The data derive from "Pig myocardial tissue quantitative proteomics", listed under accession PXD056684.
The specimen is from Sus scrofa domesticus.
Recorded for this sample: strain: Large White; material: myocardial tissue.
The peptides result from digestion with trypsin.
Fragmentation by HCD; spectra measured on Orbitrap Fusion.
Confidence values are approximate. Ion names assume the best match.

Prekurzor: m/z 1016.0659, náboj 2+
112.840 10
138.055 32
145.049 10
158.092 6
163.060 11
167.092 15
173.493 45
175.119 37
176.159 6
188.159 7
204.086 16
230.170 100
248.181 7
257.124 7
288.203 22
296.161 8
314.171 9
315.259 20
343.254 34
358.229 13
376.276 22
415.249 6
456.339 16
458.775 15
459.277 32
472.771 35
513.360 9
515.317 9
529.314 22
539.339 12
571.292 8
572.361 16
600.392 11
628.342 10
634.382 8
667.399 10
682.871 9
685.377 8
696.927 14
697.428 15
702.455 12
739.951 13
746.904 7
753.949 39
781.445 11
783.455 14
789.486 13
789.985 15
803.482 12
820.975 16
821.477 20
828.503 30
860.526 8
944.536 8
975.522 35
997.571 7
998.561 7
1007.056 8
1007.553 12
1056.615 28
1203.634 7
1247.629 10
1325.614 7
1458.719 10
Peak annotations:
m/z 230.170: cleaved tag
m/z 315.259: a1
m/z 343.254: b1
m/z 376.276: y1
m/z 456.339: b2
m/z 513.360: b3
m/z 539.339: y2
m/z 600.392: b4
m/z 667.399: y3
m/z 682.871: b10++
m/z 746.904: b11++
m/z 781.445: y4
m/z 828.503: b6
m/z 975.522: y5
m/z 1007.056: parent-H2O++
m/z 1007.553: parent-NH3++
m/z 1056.615: b8
m/z 1203.634: y7
Top hit: (+229.16)-LLGSLDIDH(+57.02)NQYK(+229.16) [high]
Molecular formula: C85[13C]8H149N21[15N]2O27
Share of listed intensity explained: 36%
Backbone bonds with an ion: 10 of 12
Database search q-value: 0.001
Precursor neutral mass: 2030.117 Da